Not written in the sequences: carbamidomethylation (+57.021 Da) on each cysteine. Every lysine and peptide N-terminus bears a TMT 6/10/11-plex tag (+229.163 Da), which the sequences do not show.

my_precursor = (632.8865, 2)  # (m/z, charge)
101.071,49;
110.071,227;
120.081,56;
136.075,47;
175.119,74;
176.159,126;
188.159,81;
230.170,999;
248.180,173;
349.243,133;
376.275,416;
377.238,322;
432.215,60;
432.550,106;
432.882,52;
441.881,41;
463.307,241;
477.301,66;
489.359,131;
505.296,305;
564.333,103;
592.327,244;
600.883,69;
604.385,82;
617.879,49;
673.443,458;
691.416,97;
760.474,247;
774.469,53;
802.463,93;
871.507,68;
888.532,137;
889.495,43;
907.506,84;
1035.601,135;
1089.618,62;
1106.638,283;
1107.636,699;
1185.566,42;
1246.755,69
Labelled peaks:
- imm(Q), 101.071
- imm(F), 120.081
- cleaved tag, 230.170
- a1, 349.243
- y1, 376.275
- b1, 377.238
- y2, 463.307
- a2, 477.301
- b2, 505.296
- a3, 564.333
- b3, 592.327
- y4, 673.443
- y5, 760.474
- a5, 774.469
- b5, 802.463
- y6-NH3, 871.507
- y6, 888.532
- b6, 889.495
Candidate: FQSPISK
Probability correct: 98%
Molecular formula: C53[13C]8H99N11[15N]2O15 | Monoisotopic mass: 1263.7593 Da | Error: -0.6 ppm | Intensity explained: 59% | Protein match: Retinoblastoma-binding protein 5 (NEMVEDRAFT_v1g31888, A7RYD1) | Position in protein: 101-107 | Measured neutral mass: 1263.758 Da | Order taken from the database: P4-I5

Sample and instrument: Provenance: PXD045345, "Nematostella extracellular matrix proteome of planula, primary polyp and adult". Sample source (organism): Nematostella vectensis. Conditions of this sample: material: decellularized mesoglea (extracellular matrix). Peptides were generated by digestion with trypsin. Instrument of acquisition: Q Exactive.